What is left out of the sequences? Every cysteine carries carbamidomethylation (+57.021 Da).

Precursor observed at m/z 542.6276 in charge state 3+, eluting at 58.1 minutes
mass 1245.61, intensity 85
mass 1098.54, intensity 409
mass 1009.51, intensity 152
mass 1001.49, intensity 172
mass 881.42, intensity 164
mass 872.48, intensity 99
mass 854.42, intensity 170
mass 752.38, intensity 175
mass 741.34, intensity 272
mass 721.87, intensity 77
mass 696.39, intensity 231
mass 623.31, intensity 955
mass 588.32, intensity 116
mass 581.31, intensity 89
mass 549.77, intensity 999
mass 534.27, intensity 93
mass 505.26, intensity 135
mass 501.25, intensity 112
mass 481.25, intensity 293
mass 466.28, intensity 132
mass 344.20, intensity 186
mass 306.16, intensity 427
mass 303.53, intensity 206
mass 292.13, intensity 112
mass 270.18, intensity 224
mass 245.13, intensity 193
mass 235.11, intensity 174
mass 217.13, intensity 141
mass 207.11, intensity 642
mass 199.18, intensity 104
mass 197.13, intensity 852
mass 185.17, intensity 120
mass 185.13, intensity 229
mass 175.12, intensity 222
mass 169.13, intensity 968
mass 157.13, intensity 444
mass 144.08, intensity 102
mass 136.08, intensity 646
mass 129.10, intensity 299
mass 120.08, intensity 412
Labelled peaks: y1 +R (175.12), y3 +YK (466.28), y4 +D (581.31), y5 +C (741.34), y6 +L (854.42), y7 +F (1001.49), y7^2 (501.25), y8 +P (1098.54), y8^2 (549.77), y9 +F (1245.61), y9^2 (623.31), y11^3 +PV (481.25), b2 +LA (185.13), a2 (157.13), internal PV-28 (169.13), internal PV (197.13), internal FP-28 (217.13), internal FP (245.13), internal PVF (344.20), internal PVFPF (588.32), Imm-F (120.08), Imm-Y (136.08)
Best candidate: LAPVFPFLCDYKR
Est. probability: 90%
Modifications: only the fixed ones
Molecular formula: C78H116N18O18S
Calculated mass: 1624.8436 Da
Precursor error: +10.7 ppm
Bonds covered: 9 of 12
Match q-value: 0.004
Order not shown by the fragments: L1-A2, P3-V4, Y11-K12

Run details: The sample was obtained from Cohnella sp. A xanthan-degrading Cohnella sp. isolate from spoiled food thickener was grown on LB, glucose mineral medium or xanthan mineral medium. Culture supernatant secretomes (three biological replicates per medium) were compared by label-free proteomics to find xanthan-induced enzymes, leading to the xanthanase CspXan9 and its novel CBM66 xanthan-binding module. Conditions of this sample: strain: 56 VKM B-36720; genome: JAZDQE000000000; material: culture supernatant (secretome); extract: in-gel tryptic digest. Peptides were produced with trypsin as the protease. Instrument used: Q Exactive HF. Fragmentation used: HCD.